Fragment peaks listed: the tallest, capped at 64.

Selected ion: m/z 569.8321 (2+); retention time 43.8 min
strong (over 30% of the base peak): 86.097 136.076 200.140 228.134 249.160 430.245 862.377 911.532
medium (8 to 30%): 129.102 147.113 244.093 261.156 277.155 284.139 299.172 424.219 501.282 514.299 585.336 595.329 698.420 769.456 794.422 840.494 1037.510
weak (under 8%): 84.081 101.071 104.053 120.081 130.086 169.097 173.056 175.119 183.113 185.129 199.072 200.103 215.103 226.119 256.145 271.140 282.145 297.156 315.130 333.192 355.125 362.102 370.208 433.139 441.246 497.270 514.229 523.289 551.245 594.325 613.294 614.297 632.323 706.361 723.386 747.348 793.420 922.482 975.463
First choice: NLAAAIAPLER (0.99)
Mods: none; Formula: C50H87N15O15; Calculated mass: 1137.6506 Da; Precursor mass error: -0.8 ppm; Share of listed intensity explained: 36%; From protein: Slr1644 protein (slr1644, P74366); Residues: 85-95; Order not fixed by the main ion series: N1-L2, P8-E10
Fragment annotation: 175.12 -> y1+, 514.30 -> y4+, 585.34 -> y5+, 698.42 -> y6+, 769.46 -> y7+, 840.49 -> y8+, 911.53 -> y9+, 228.13 -> b2+, 299.17 -> b3+, 370.21 -> b4+, 441.25 -> b5+, 497.27 -> y4-NH3+, 282.15 -> b3-NH3+, 424.22 -> b5-NH3+, 200.14 -> a2+, 86.10 -> imm. L/I
Likely co-fragmented peptide: YIDDMAPWK, 2+, precursor 569.77. Ions: 147.11 -> y1+, 277.16 -> b2+, 333.19 -> y2+, 430.25 -> y3+, 501.28 -> y4+, 632.32 -> y5+, 747.35 -> y6+, 862.38 -> y7+, 975.46 -> y8+

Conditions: Taxon: Synechocystis sp. PCC 6803 substr. GT-I. Sample conditions: strain: PCC 6803 substrain GT-I; material: cells; medium: BG-11; setting: turbidostat photobioreactor, artificial day-night light regime, 7% CO2. Digestion: trypsin. The peptide ions were fragmented by HCD; the mass spectrometer was Q Exactive HF.